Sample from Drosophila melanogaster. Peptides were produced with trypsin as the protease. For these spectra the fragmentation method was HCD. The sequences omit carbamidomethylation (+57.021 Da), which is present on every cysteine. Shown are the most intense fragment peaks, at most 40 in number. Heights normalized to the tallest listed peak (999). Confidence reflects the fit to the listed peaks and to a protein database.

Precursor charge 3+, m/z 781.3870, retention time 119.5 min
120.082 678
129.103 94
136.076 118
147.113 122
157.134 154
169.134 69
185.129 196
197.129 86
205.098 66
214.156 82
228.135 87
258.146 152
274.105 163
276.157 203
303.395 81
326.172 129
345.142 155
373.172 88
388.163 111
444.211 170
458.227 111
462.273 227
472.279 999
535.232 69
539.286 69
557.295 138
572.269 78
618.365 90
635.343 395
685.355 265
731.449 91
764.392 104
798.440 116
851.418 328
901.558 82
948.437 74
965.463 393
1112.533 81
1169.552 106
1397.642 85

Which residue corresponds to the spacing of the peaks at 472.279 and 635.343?
The peaks are 163.064 apart, matching tyrosine (Y) with residue mass 163.063.

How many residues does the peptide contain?
Length: 22 residues.

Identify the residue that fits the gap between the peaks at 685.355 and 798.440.
The gap comes to 113.085. The residue that fits is leucine or isoleucine (L/I), residue mass 113.084.

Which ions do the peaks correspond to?
y1+ = 147.113 | y2+ = 276.157 | y4+ = 472.279 | y5+ = 635.343 | y6+ = 764.392 | y7+ = 851.418 | y8+ = 965.463 | y9+ = 1112.533 | y10+ = 1169.552 | y13+ = 1397.642 | b2+ = 185.129 | b5+ = 458.227 | b6+ = 557.295 | b7+ = 685.355 | b8+ = 798.440 | y1-H2O+ = 129.103 | y2-H2O+ = 258.146 | y8-NH3+ = 948.437 | b6-H2O+ = 539.286 | a2+ = 157.134 | internal PV-CO = 169.134 | internal PV = 197.129 | internal FG = 205.098 | internal VQ = 228.135 | internal ASD = 274.105 | internal PVE = 326.172 | internal ASDA = 345.142 | internal SDAV = 373.172 | F immonium = 120.082 | Y immonium = 136.076

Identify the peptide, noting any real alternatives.
  IASDAVQIFGGNGFNSEYPVEK	99%

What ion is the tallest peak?
It is y4+ at m/z 472.279: the last 4 residues (PVEK), charge 1+.